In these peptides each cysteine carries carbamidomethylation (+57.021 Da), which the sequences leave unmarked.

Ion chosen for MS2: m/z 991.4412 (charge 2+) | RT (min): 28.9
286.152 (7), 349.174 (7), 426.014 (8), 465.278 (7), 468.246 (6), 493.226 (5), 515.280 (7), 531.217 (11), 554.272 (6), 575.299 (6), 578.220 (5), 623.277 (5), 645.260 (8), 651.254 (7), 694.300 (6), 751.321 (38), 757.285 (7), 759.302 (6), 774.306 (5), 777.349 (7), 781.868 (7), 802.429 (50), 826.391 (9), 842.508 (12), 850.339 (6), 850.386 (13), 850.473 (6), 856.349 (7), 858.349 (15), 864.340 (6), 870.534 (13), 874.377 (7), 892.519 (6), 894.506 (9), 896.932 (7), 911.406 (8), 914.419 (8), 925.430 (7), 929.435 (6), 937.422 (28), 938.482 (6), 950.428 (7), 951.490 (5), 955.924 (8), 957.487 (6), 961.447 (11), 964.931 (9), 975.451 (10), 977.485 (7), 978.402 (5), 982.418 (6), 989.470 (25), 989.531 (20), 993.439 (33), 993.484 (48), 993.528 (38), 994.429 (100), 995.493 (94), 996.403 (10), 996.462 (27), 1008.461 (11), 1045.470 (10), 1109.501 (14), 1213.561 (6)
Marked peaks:
y3: 349.174
y5: 493.226
b5: 531.217
b6: 645.260
y8: 694.300
y9: 751.321
b7-NH3: 757.285
b7: 774.306
y10: 850.386
b8-NH3: 856.349
y11: 937.422
precursor-H2O++: 982.418
y12: 1008.461
b10: 1045.470
y13: 1109.501
b12-H2O: 1213.561
Possible peptides:
- MVGENNEVTASVGGGSSGN(deam)SK, strong
Elemental formula: C77H128N24O35S | Precursor error: -0.8 ppm | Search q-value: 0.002

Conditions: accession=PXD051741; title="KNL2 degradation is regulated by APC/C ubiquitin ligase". The sample material stems from Arabidopsis thaliana. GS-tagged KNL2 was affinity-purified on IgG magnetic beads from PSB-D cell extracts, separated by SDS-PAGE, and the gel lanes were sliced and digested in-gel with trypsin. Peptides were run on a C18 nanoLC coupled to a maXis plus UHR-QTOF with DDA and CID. The peptides result from digestion with trypsin. For these measurements the instrument was maXis.